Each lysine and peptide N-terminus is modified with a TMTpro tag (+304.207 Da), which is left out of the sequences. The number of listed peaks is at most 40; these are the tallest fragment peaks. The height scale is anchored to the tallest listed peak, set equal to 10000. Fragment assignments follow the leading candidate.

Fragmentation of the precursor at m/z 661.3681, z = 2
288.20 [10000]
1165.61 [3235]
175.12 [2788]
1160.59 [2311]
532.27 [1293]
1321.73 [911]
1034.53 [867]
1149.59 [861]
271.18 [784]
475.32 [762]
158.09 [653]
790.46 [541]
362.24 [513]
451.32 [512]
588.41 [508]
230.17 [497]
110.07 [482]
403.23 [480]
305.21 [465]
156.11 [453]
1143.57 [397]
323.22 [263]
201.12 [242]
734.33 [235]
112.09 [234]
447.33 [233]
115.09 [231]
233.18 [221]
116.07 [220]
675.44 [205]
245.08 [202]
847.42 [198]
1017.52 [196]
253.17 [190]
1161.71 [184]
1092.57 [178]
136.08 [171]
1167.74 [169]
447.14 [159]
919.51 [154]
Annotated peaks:
175.12 → y1
288.20 → y2
403.23 → y3
532.27 → y4
734.33 → y6
847.42 → y7
362.24 → b1
475.32 → b2
588.41 → b3
675.44 → b4
790.46 → b5
919.51 → b6
1034.53 → b7
158.09 → y1-NH3
271.18 → y2-NH3
447.33 → a2
1321.73 → p
201.12 → int(LS)
245.08 → int(DE)
447.14 → int(SDED)
112.09 → Imm-R-NH3
305.21 → whole tag
Call: GLLSDEDLR 99%
Modified residues: only the fixed ones; Calculated monoisotopic mass: 1320.7210 Da; Mass error: +0.5 ppm; Bond coverage: 8 of 8; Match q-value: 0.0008; Protein: DnaJ homolog subfamily C member 30, mitochondrial (DNAJC30, Q96LL9); Position in protein: 113-121; Organism: Homo sapiens; Residues the ladder does not order: none

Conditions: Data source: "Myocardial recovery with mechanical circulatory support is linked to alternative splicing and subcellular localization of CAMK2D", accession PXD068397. Sample species: Homo sapiens. Digestion protease: trypsin. Instrument: Q Exactive HF-X. The software merged each recognised isotope cluster into one peak at charge 1.